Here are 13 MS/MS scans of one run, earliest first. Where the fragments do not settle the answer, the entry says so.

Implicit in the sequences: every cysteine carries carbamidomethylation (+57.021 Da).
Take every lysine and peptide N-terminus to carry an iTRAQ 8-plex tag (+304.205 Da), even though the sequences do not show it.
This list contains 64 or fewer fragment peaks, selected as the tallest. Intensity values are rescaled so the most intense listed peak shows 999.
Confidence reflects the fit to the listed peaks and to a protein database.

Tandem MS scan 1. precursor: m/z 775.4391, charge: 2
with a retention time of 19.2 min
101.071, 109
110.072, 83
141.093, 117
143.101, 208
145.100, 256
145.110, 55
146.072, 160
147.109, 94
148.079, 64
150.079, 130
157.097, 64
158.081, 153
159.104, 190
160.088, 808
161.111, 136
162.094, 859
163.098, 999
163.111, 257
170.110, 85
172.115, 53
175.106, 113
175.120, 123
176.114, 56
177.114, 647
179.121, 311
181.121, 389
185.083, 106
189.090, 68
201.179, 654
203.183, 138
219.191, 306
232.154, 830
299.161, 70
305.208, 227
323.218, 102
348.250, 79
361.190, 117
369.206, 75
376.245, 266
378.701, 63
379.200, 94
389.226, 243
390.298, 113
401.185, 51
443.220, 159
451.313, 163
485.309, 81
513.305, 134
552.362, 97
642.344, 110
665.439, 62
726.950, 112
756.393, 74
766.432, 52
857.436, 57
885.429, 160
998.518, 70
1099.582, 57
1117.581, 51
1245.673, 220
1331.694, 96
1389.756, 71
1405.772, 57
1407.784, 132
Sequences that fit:
- AHENEITK	85%
Ion assignments:
451.313  y1
552.362  y2
665.439  y3
376.245  b1
513.305  b2
642.344  b3
756.393  b4
378.701  b4(2+)
885.429  b5
443.220  b5(2+)
998.518  b6
1099.582  b7
389.226  y4-17(2+)
348.250  a1
485.309  a2
857.436  a5
766.432  precursor-18(2+)
110.072  imm(H)
305.208  cleaved tag

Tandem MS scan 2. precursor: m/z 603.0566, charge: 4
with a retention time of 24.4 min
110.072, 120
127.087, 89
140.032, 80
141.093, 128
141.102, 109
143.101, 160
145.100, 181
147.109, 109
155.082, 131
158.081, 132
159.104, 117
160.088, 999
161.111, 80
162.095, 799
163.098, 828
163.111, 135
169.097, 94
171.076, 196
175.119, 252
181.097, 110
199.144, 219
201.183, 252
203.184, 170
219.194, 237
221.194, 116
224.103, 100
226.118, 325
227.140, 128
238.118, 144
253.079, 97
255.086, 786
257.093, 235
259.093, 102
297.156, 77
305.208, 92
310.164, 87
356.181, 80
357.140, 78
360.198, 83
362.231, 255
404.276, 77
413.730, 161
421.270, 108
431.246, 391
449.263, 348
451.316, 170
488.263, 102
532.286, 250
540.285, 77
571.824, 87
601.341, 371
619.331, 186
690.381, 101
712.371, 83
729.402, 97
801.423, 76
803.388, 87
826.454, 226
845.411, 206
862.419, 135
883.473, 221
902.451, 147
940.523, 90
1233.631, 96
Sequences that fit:
- GSP[+15.9949]GADGPAGAP[+15.9949]GTPGPQGIAGQR	20%
- GSP[+15.9949]GADGPAGAPGTP[+15.9949]GPQGIAGQR	20%
Ion assignments (top candidate):
175.119  y1
360.198  y3
601.341  y6
729.402  y7
826.454  y8
413.730  y8(2+)
883.473  y9
362.231  b1
449.263  b2
619.331  b4
690.381  b5
862.419  b7
712.371  y7-17
532.286  y11-18(2+)
1233.631  y13-18
421.270  a2
226.118  internal GPA
297.156  internal PAGA
357.140  internal P[+15.9949]GAD

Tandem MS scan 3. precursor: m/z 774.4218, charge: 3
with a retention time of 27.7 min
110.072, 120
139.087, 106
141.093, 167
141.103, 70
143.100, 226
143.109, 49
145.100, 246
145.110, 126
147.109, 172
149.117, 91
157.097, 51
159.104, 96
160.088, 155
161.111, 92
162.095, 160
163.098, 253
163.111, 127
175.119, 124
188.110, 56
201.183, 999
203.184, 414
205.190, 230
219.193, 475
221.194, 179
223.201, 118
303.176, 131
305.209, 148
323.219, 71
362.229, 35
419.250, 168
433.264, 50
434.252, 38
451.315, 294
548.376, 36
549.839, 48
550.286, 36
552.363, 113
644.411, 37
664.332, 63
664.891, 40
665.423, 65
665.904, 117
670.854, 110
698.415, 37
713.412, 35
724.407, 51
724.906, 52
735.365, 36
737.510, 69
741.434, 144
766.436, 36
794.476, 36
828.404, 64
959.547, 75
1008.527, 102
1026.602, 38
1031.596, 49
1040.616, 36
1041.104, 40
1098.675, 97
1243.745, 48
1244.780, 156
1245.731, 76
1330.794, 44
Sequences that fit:
- NMNKEDEGEITK as its M+1 isotope	90%
Ion assignments:
451.315  y1
552.363  y2
794.476  y4
419.250  b1
550.286  b2
664.332  b3
670.854  b6(2+)
735.365  b7(2+)
828.404  b9(2+)
305.209  cleaved tag

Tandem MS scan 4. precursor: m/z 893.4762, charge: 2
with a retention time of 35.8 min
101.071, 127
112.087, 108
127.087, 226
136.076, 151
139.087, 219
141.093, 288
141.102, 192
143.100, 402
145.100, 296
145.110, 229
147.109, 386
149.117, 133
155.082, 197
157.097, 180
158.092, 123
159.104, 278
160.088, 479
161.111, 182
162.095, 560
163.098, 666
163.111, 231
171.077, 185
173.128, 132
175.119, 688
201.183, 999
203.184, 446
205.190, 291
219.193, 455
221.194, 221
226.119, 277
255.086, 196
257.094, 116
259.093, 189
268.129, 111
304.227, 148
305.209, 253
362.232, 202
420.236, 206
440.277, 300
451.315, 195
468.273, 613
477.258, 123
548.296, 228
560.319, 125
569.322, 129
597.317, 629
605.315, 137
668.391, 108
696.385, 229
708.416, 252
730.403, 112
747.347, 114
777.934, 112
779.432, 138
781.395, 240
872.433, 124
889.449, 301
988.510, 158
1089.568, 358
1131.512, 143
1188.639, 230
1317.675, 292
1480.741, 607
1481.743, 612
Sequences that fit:
- YEVTVSNQGQSLR as its M+1 isotope	99%
Ion assignments:
175.119  y1
560.319  y5
889.449  y8
988.510  y9
1089.568  y10
1188.639  y11
1317.675  y12
468.273  b1
597.317  b2
696.385  b3
158.092  y1-17
872.433  y8-17
779.432  b4-18
1480.741  b11-17
440.277  a1
569.322  a2
668.391  a3
101.071  imm(Q)
112.087  imm(R-17)
136.076  imm(Y)
1481.743  b11-17 iso1

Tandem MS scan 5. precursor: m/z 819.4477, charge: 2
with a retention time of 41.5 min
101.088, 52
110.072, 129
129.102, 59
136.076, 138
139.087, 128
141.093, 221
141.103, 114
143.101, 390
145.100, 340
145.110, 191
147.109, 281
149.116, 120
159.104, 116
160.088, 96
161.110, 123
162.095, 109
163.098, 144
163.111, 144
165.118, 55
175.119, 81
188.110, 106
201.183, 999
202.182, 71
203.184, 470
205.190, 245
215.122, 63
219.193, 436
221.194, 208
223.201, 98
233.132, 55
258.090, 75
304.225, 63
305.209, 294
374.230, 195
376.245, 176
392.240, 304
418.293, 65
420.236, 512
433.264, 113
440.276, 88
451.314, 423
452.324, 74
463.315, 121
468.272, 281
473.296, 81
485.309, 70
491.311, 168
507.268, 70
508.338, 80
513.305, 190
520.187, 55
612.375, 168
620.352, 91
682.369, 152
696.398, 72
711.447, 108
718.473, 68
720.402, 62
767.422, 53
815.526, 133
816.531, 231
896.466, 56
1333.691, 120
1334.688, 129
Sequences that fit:
- N[+0.9840]SLFEYQK	75%
Ion assignments:
451.314  y1
420.236  b1
507.268  b2
620.352  b3
767.422  b4
896.466  b5
392.240  a1
136.076  imm(Y)
305.209  cleaved tag

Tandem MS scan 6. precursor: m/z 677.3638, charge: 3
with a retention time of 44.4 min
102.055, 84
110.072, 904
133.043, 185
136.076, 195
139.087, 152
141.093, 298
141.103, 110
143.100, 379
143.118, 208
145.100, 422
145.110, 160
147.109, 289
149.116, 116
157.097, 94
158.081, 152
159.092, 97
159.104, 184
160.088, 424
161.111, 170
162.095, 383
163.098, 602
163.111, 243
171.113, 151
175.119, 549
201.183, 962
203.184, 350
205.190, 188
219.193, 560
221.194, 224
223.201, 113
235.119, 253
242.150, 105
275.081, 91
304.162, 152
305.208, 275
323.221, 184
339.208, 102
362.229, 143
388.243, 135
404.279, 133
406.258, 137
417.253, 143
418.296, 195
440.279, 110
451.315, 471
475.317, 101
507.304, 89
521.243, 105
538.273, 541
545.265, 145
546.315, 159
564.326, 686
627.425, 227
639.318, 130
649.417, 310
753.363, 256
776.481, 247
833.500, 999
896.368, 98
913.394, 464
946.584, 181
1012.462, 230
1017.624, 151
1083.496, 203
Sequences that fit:
- TTGLVGLAVCNTPHER as its M+1 isotope	99%
Ion assignments:
175.119  y1
304.162  y2
538.273  y4
639.318  y5
753.363  y6
913.394  y7
1012.462  y8
1083.496  y9
406.258  b1
507.304  b2
564.326  b3
776.481  b5
833.500  b6
946.584  b7
1017.624  b8
521.243  y4-17
896.368  y7-17
546.315  b3-18
242.150  internal GLA
102.055  imm(E)
110.072  imm(H)
133.043  imm(C(cam))

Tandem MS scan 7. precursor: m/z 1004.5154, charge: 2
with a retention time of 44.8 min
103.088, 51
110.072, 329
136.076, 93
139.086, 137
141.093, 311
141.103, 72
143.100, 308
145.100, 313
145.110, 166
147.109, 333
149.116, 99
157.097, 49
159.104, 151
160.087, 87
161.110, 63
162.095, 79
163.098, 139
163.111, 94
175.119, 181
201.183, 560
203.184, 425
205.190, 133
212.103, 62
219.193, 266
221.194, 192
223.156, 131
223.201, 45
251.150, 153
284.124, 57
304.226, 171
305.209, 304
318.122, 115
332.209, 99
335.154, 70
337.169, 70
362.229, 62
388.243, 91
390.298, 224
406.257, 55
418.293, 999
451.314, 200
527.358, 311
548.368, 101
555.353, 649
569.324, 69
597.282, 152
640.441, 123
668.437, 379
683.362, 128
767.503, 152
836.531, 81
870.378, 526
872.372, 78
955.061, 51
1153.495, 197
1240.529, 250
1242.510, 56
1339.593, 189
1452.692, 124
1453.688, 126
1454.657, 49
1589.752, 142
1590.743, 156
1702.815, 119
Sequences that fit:
- LHLVSPADSGEYVCR as its M+1 isotope	99%
Ion assignments:
175.119  y1
335.154  y2
597.282  y4
870.378  y7
1153.495  y10
1240.529  y11
1339.593  y12
1452.692  y13
1589.752  y14
418.293  b1
555.353  b2
668.437  b3
767.503  b4
569.324  b8(2+)
318.122  y2-17
836.531  b5-18
390.298  a1
527.358  a2
640.441  a3
223.156  internal HL-28
251.150  internal HL
284.124  internal PAD
110.072  imm(H)
136.076  imm(Y)
1453.688  y13 iso1
1590.743  y14 iso1

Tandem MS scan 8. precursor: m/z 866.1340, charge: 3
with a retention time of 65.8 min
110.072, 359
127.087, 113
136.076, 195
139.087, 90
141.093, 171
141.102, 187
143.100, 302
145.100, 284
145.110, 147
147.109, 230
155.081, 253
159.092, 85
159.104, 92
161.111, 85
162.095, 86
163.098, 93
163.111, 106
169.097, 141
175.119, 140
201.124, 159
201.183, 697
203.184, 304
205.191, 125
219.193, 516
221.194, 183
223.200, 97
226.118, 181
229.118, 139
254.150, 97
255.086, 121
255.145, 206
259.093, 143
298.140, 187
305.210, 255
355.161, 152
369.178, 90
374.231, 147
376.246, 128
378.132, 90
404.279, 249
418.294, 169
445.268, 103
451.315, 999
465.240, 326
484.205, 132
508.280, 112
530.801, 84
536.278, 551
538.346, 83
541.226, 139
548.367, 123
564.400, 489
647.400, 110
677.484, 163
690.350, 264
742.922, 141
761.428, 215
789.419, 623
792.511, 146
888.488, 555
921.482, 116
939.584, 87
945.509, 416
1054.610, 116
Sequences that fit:
- CAPGVVGPAEADIDFDIIK as its M+1 isotope	99%
Ion assignments:
451.315  y1
564.400  y2
677.484  y3
792.511  y4
939.584  y5
1054.610  y6
465.240  b1
536.278  b2
690.350  b4
789.419  b5
888.488  b6
945.509  b7
508.280  a2
761.428  a5
226.118  internal APG
254.150  internal PGV
298.140  internal PAE
355.161  internal GPAE
369.178  internal PAEA
484.205  internal PAEAD
305.210  cleaved tag

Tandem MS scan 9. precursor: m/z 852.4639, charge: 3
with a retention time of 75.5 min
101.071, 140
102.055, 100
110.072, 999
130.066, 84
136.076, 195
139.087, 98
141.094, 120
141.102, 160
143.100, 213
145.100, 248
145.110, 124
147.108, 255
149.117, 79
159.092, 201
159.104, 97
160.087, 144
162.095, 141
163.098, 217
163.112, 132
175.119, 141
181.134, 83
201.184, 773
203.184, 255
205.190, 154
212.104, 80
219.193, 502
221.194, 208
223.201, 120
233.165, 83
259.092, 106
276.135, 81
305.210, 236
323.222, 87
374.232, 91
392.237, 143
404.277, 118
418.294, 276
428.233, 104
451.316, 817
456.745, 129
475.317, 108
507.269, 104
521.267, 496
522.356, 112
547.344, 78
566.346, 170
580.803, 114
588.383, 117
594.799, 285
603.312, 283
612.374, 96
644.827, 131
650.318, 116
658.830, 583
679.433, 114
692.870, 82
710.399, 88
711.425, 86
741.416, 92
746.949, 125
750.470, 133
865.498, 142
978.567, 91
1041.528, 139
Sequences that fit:
- IGHENGEFQIFLDALDK as its M+1 isotope	99%
Ion assignments:
451.316  y1
566.346  y2
679.433  y3
750.470  y4
865.498  y5
978.567  y6
418.294  b1
475.317  b2
612.374  b3
741.416  b4
428.233  b5(2+)
456.745  b6(2+)
1041.528  b7
521.267  b7(2+)
594.799  b8(2+)
658.830  b9(2+)
650.318  b9-17(2+)
276.135  internal FQ
101.071  imm(Q)
102.055  imm(E)
110.072  imm(H)
305.210  cleaved tag

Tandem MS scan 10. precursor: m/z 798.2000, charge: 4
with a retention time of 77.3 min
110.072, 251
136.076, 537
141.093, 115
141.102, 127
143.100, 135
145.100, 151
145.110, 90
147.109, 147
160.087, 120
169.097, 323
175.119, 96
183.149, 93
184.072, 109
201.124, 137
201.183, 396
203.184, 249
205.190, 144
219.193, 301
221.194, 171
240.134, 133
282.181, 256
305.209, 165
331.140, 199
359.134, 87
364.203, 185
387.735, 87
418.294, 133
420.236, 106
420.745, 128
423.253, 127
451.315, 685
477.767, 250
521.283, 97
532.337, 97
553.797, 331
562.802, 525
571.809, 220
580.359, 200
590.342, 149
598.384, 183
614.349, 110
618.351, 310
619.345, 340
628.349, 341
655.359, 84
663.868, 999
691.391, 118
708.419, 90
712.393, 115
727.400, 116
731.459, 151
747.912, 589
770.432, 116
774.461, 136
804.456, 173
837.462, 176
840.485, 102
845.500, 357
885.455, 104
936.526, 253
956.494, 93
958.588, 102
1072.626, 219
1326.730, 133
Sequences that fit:
- AVDHINSTIAPALISSGLSVVEQEK as its M+3 isotope	99%
Ion assignments:
451.315  y1
580.359  y2
708.419  y3
837.462  y4
936.526  y5
618.351  y8(2+)
590.342  b3
727.400  b4
364.203  b4(2+)
840.485  b5
420.745  b5(2+)
477.767  b6(2+)
521.283  b7(2+)
571.809  b8(2+)
628.349  b9(2+)
1326.730  b10
663.868  b10(2+)
712.393  b11(2+)
747.912  b12(2+)
804.456  b13(2+)
691.391  y3-17
562.802  b8-18(2+)
619.345  b9-18(2+)
655.359  b10-17(2+)
141.102  internal AP-28
169.097  internal AP
201.124  internal IS
240.134  internal APA
282.181  internal IAP
110.072  imm(H)
305.209  cleaved tag

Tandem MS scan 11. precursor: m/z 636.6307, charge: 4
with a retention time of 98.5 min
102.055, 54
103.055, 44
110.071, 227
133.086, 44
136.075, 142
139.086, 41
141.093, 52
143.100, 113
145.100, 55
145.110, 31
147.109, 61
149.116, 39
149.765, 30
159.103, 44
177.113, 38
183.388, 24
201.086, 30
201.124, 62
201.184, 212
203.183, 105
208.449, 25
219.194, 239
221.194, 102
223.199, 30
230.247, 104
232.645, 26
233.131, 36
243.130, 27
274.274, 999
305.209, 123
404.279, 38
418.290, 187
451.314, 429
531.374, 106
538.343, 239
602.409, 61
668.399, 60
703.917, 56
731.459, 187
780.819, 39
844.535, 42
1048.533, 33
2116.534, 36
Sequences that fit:
- LLAELPASVHALTGVDLSK as its M+1 isotope	99%
Ion assignments:
451.314  y1
538.343  y2
418.290  b1
531.374  b2
602.409  b3
731.459  b4
844.535  b5
668.399  b10(2+)
703.917  b11(2+)
102.055  imm(E)
110.071  imm(H)
305.209  cleaved tag

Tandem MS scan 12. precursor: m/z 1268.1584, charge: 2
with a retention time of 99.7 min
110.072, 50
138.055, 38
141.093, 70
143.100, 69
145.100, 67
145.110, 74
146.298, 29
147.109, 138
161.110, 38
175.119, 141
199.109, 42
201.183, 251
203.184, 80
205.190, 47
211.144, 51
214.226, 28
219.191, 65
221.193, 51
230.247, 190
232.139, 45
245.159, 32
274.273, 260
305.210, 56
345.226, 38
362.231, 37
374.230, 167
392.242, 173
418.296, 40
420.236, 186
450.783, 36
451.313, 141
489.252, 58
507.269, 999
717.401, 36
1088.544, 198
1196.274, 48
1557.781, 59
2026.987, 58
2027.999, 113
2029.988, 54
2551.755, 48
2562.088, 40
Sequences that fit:
- SDPLCVLLQDVGGGSWAELGR as its M+2 isotope	90%
Ion assignments:
175.119  y1
232.139  y2
345.226  y3
1088.544  y11
1557.781  y15
2026.987  y19
392.242  b1
507.269  b2
717.401  b4
489.252  b2-18
305.210  cleaved tag
2027.999  y19 iso1

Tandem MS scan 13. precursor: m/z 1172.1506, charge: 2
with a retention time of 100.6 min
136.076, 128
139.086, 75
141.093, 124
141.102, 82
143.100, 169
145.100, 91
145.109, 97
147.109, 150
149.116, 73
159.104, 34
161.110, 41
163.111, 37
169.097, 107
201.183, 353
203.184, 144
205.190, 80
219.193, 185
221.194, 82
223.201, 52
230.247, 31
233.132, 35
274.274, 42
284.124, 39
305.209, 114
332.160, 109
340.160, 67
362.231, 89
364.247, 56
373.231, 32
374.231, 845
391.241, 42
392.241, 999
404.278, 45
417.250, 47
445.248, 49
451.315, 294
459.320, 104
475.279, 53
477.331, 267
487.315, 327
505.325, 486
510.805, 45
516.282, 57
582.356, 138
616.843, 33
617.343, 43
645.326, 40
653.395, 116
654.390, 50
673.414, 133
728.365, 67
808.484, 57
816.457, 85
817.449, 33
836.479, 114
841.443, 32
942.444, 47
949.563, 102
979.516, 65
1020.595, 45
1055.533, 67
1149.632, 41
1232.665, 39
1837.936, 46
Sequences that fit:
- SIPAYLAETLYYAMK as its M+1 isotope	99%
Ion assignments:
451.315  y1
582.356  y2
653.395  y3
816.457  y4
979.516  y5
1837.936  y13
392.241  b1
505.325  b2
673.414  b4
836.479  b5
949.563  b6
1020.595  b7
1149.632  b8
487.315  b2-18
1232.665  b9-18
364.247  a1
477.331  a2
808.484  a5
141.102  internal PA-28
169.097  internal PA
332.160  internal PAY
516.282  internal PAYLA
136.076  imm(Y)
305.209  cleaved tag

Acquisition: This sample is of Homo sapiens origin. Sample details: material: uterosacral ligament connective tissue. The sample was digested using trypsin. Instrument for these spectra: Q Exactive.